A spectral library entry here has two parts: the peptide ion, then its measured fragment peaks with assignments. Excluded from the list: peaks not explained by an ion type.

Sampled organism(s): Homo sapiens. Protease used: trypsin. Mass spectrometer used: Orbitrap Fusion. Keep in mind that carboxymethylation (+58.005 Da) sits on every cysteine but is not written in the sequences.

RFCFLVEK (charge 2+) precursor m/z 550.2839
120.0803 (int. 15) F immonium
129.1016 (int. 44) y1-18
130.0856 (int. 33) y1-17
147.1122 (int. 53) y1
201.1239 (int. 4) internal VE-28
229.1189 (int. 6) internal VE
258.1449 (int. 55) y2-18
276.1556 (int. 34) y2
363.1743 (int. 3) b5(2+)
375.2245 (int. 12) y3
465.1931 (int. 12) b3
541.2811 (int. 5) precursor-18(2+)
541.7788 (int. 14) precursor-17(2+)
584.2657 (int. 5) a4
612.2641 (int. 39) b4
697.3558 (int. 25) a5
708.3284 (int. 6) b5-17
725.3492 (int. 100) b5
796.4227 (int. 49) a6
807.3940 (int. 6) b6-17
824.4186 (int. 82) b6
953.4620 (int. 53) b7
Certainty: 99%

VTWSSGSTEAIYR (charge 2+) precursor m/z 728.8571
136.0760 (int. 6) Y immonium
159.0921 (int. 89) W immonium
173.1288 (int. 18) a2
175.1194 (int. 10) y1
183.1129 (int. 5) b2-18
201.1240 (int. 16) b2
246.1253 (int. 4) internal WS-28
260.1406 (int. 11) internal TW-28
274.1195 (int. 10) internal WS
288.1356 (int. 11) internal TW
321.1573 (int. 3) y2-17
338.1843 (int. 15) y2
369.1940 (int. 13) b3-18
451.2703 (int. 8) y3
456.2266 (int. 4) b4-18
483.2417 (int. 7) y9-18(2+)
522.3072 (int. 18) y4
628.8037 (int. 3) y11(2+)
633.3367 (int. 3) y5-18
651.3523 (int. 10) y5
752.3984 (int. 17) y6
839.4302 (int. 20) y7
896.4543 (int. 60) y8
965.4781 (int. 6) y9-18
983.4861 (int. 85) y9
1052.5144 (int. 9) y10-18
1070.5186 (int. 100) y10
1256.6002 (int. 24) y11
Certainty: 99%

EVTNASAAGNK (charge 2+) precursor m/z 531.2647
129.1027 (int. 50) y1-18
147.1133 (int. 45) y1
201.1243 (int. 100) a2
229.1203 (int. 29) b2
318.1800 (int. 31) y3
460.2600 (int. 26) y5
515.2417 (int. 22) b5
547.2930 (int. 49) y6
618.3350 (int. 28) y7
732.3624 (int. 33) y8
833.4221 (int. 76) y9
Certainty: 99%

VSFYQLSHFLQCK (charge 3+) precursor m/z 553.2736
120.0810 (int. 100) F immonium
129.1025 (int. 20) y1-18
136.0760 (int. 81) Y immonium
147.1135 (int. 31) y1
159.1132 (int. 63) a2
187.1086 (int. 46) b2
308.1300 (int. 41) y2
572.7869 (int. 43) y9-17(2+)
662.8282 (int. 36) y10(2+)
696.3354 (int. 37) y5
920.4402 (int. 51) y7
1033.5116 (int. 50) y8
Certainty: 99%